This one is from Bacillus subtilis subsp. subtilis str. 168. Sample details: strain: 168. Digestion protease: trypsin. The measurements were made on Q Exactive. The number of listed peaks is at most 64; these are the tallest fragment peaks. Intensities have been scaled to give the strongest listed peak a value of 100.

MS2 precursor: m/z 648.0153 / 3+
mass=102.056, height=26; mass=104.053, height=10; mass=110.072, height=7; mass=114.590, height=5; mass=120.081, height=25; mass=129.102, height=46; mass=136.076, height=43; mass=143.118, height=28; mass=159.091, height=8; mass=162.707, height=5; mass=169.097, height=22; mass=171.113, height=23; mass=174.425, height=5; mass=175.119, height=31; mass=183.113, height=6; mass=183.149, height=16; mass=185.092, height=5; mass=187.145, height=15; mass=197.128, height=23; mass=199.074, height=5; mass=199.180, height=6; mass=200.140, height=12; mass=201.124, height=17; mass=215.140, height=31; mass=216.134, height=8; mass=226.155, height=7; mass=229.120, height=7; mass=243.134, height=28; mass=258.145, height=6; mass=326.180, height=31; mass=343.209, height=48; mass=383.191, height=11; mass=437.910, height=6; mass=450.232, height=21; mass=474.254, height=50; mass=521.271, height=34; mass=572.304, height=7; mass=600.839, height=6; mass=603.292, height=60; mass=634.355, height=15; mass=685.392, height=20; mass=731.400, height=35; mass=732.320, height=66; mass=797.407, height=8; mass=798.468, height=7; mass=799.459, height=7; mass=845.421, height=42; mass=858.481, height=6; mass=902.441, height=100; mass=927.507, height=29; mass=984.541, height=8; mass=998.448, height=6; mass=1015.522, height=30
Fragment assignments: 175.119 = y1 +R | 343.209 = y3 +PA | 474.254 = y4 +M | 603.292 = y5 +E | 845.421 = y7 +LE | 902.441 = y8 +G | 1015.522 = y9 +I | 216.134 = b2 +SK | 572.304 = b5 +QDL | 685.392 = b6 +L | 798.468 = b7 +L | 927.507 = b8 +E | 326.180 = b3-H2O | 143.118 = internal IG-CO | 169.097 = internal PA | 171.113 = internal IG | 201.124 = internal DL-CO | 215.140 = internal LE-CO | 229.120 = internal DL | 243.134 = internal LE | 102.056 = imm(E) | 104.053 = imm(M)
Interpretation: SKQDLLLEIGLEEMPAR, 0.99
Calculated monoisotopic mass: 1941.0241 Da; Precursor mass error: -0.0 ppm; Protein: Glycine--tRNA ligase beta subunit (glyS, P54381); Position in protein: 2-18; Protein's organism: Bacillus subtilis